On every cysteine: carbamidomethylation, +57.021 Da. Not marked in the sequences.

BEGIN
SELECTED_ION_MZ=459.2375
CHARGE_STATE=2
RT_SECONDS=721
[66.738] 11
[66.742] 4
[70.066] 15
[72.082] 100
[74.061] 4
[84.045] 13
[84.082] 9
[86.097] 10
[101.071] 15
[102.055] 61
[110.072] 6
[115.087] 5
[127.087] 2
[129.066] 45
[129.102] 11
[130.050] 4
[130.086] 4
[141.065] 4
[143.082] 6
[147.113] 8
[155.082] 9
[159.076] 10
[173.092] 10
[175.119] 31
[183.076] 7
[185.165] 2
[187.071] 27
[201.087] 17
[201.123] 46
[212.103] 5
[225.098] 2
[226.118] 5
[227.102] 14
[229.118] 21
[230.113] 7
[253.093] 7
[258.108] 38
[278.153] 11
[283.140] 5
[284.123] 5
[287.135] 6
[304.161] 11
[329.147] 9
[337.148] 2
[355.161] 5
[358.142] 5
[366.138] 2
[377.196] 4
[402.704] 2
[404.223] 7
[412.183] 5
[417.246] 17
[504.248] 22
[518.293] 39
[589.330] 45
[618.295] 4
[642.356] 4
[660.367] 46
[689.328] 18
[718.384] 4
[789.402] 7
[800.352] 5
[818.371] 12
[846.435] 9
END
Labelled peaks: 74.061 is imm. T | 84.045 is imm. E-18 | 86.097 is imm. L/I | 101.071 is a2 | 102.055 is imm. E | 129.066 is b2 | 175.119 is y1 | 230.113 is a3 | 258.108 is b3 | 287.135 is y2-17 | 304.161 is y2 | 329.147 is b4 | 417.246 is y3 | 518.293 is y4 | 589.330 is y5 | 642.356 is y6-18 | 660.367 is y6 | 846.435 is y8
Peptide: AGEAATIER
Confidence: 0.99
Not ruled out: none close
Modified residues: none
Molecular formula: C37H64N12O15
Calculated mass: 916.4614 Da
Share of listed intensity explained: 45%
Cleavages seen: 8 of 8
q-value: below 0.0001
From protein: Glycine--tRNA ligase beta subunit (glyS, Q1D7R9)
Protein positions: 380-388
Neutral mass: 916.460 Da

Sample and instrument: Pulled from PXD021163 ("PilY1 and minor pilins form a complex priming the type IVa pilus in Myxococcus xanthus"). Biological source: Myxococcus xanthus DK 1622. The enzyme used for digestion was trypsin. Instrument for these spectra: Q Exactive.